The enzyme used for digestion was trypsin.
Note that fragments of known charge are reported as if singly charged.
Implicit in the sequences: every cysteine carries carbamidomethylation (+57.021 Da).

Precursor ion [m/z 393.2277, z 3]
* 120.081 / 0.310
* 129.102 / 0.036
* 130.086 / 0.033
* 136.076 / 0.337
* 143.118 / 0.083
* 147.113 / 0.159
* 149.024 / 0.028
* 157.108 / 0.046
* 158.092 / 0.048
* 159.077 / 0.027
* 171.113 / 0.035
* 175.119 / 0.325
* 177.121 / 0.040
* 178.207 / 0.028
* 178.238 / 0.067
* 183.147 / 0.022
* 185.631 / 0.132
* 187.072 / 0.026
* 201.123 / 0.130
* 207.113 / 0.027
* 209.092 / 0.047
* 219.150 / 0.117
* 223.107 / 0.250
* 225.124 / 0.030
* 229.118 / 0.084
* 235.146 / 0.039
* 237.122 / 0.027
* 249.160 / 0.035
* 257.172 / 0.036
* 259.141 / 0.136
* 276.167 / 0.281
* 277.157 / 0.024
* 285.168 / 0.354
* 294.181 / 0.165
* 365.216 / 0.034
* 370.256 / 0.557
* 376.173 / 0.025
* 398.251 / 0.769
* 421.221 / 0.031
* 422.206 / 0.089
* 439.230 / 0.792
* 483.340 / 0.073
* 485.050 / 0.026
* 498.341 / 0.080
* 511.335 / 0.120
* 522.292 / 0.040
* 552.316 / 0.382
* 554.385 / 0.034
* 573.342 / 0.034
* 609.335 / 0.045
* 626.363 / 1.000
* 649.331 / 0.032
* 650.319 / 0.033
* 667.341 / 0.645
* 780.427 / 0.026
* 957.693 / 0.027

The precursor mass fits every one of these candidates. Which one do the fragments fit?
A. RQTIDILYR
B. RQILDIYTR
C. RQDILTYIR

B
Counting the matched b and y ions gives 2 for A, 10 for B and 4 for C.

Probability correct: 99%
Marked peaks: y1 (175.119), y2 (276.167), y3 (439.230), y4 (552.316), y5 (667.341), y6 (780.427), b2 (285.168), b3 (398.251), b4 (511.335), b5 (626.363), y1-H2O (157.108), y1-NH3 (158.092), y2-NH3 (259.141), y3-H2O (421.221), y3-NH3 (422.206), y5-H2O (649.331), y5-NH3 (650.319), b5-NH3 (609.335), a2 (257.172), a3 (370.256), a4 (483.340), int LD-CO (201.123), int LD (229.118), int IY-CO (249.160), int IY (277.157), imm. Y (136.076)